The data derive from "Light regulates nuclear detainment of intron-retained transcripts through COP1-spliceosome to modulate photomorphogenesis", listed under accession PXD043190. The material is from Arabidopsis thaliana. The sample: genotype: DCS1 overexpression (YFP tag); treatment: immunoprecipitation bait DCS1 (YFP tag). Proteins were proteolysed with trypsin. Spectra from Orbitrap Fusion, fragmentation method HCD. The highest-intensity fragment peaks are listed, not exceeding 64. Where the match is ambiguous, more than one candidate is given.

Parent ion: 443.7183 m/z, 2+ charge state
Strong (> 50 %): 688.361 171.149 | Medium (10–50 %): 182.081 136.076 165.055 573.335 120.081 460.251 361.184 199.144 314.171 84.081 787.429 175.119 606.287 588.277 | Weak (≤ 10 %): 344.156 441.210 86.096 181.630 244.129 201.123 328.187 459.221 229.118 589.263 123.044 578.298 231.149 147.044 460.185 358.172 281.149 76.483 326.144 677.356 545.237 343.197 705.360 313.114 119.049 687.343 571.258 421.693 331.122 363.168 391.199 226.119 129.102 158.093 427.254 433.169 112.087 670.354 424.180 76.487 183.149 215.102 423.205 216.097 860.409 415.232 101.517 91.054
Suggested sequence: KDNTFVY
Match confidence: 0.98
PTMs: none; Elemental formula: C41H59N9O13; Monoisotopic mass: 885.4232 Da; Error: -1.3 ppm; Explained intensity: 28%; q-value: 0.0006; Neutral mass: 885.422 Da; Order not shown by the fragments: K1-D2
Fragment annotation:
84.081,K-NH3 immonium
120.081,F immonium
136.076,Y immonium
182.081,y1
226.119,b2-H2O
244.129,b2
281.149,y2
358.172,b3
363.168,int. NTF
441.210,b4-H2O
459.221,b4
588.277,b5-H2O
589.263,b5-NH3
606.287,b5
687.343,b6-H2O
705.360,b6